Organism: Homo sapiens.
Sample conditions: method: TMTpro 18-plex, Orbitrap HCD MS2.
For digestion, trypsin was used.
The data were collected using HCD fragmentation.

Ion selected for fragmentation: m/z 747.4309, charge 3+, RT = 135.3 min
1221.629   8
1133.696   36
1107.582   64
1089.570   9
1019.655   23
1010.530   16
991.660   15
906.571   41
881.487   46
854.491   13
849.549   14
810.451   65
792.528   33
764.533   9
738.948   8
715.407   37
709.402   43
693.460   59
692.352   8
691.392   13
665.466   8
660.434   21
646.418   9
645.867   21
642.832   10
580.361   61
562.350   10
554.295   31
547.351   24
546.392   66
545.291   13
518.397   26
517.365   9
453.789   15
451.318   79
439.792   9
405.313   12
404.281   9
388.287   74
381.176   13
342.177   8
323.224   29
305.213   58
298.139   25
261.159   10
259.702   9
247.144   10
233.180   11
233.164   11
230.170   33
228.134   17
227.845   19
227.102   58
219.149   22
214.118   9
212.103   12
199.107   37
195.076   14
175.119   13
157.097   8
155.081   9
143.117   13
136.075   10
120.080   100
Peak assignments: [(451.32, "y1+ +K(+304.21)"), (580.36, "y2+ +E"), (709.40, "y3+ +E"), (810.45, "y4+ +T"), (881.49, "y5+ +A"), (1010.53, "y6+ +E"), (1107.58, "y7+ +P"), (554.30, "y7++"), (1221.63, "y8+ +N"), (546.39, "b2+ +K(+304.21)I"), (693.46, "b3+ +F"), (792.53, "b4+ +V"), (849.55, "b5+ +G"), (906.57, "b6+ +G"), (453.79, "b6++"), (1019.66, "b7+ +L"), (1133.70, "b8+ +N"), (562.35, "y2-H2O+"), (691.39, "y3-H2O+"), (1089.57, "y7-H2O+"), (545.29, "y7-H2O++"), (405.31, "a1+"), (518.40, "a2+"), (665.47, "a3+"), (764.53, "a4+"), (991.66, "a7+"), (157.10, "internal VG"), (199.11, "internal PE-CO"), (212.10, "internal NP"), (214.12, "internal VGG"), (219.15, "internal FV-CO"), (227.10, "internal PE"), (228.13, "internal LN"), (233.16, "internal IF-CO"), (247.14, "internal FV"), (261.16, "internal IF"), (298.14, "internal PEA"), (342.18, "internal GGLN"), (120.08, "immonium F"), (305.21, "cleaved tag")]
Top candidate: K(+304.21)IFVGGLNPEATEEK(+304.21)
Probability: 98%
Calculated monoisotopic mass: 2239.2709 Da
Precursor error: -0.0 ppm
Share of listed intensity explained: 74%
Bonds covered: 13 of 14
Order not fixed by the main ion series: K1-I2